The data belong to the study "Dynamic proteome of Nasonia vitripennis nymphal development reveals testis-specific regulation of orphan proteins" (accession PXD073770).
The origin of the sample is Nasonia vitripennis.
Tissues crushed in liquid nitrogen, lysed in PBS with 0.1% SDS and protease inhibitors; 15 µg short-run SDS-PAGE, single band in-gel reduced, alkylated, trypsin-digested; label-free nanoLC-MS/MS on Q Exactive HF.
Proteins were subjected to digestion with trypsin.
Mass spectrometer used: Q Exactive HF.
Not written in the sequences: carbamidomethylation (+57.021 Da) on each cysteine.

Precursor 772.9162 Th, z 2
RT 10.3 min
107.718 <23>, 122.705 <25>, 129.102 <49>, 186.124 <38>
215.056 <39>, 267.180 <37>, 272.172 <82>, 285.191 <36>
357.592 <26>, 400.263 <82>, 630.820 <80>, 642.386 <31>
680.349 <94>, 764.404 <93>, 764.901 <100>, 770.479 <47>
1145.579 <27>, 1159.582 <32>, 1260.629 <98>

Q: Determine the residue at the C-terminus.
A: Arginine (R)

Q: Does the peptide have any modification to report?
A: No modification to report.

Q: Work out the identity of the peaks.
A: 186.124 is b2, 267.180 is b3-H2O, 272.172 is y2, 285.191 is b3, 400.263 is y3, 630.820 is y10++, 642.386 is y5, 680.349 is y11++, 764.404 is parent-NH3++, 764.901 is parent-NH3++ isotope, 770.479 is y6, 1145.579 is b10, 1159.582 is y9, 1260.629 is y10

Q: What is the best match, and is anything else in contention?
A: GKVTNCDKLEKPR (confidence 99%)

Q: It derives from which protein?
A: Chitin-binding type-2 domain-containing protein (100122740, A0A7M7LJH6), residues 89 to 101.

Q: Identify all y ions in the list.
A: y2, y3, y5, y6, y9, y10 and y11.